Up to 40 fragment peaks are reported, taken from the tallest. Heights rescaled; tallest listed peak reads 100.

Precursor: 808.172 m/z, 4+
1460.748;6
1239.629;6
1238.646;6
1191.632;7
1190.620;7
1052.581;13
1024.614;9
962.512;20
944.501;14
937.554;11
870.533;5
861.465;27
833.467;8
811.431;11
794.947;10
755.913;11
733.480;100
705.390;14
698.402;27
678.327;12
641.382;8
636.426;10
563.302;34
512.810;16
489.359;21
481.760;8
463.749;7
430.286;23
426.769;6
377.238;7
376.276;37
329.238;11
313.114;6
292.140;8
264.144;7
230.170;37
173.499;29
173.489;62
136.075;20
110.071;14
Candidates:
1) (tmt)-VTPNGYTLDQC(cam)IQTGVDNPGHPFIK(tmt)	almost certain
PTMs: a TMT 6/10/11-plex tag on the N-terminus, carbamidomethylation on C11 and a TMT 6/10/11-plex tag on K25; Molecular formula: C138[13C]8H227N35[15N]2O43S; Bonds covered: 15 of 24; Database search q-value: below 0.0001; Measured neutral mass: 3228.659 Da; Residues whose order the peaks leave open: P3-N4, L8-D9, Q10-Q13, G15-N18, P19-G20
Fragment matches: 110.071 (immonium H), 136.075 (immonium Y), 230.170 (whole tag), 292.140 (PGH internal), 329.238 (b1), 376.276 (y1), 430.286 (b2), 489.359 (y2), 512.810 (y7²⁺), 636.426 (y3), 641.382 (b4), 698.402 (b5), 705.390 (y11²⁺), 733.480 (y4), 755.913 (y12²⁺), 811.431 (y13-NH3²⁺), 833.467 (a6), 861.465 (b6), 870.533 (y5), 944.501 (b7-H2O), 962.512 (b7), 1024.614 (y7), 1190.620 (b9), 1191.632 (b9 M+1)

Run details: Organism(s): Sus scrofa domesticus. Experimental condition: strain: Large White; material: myocardial tissue. Proteins were proteolysed with trypsin. Acquisition details: instrument Orbitrap Fusion, fragmentation HCD.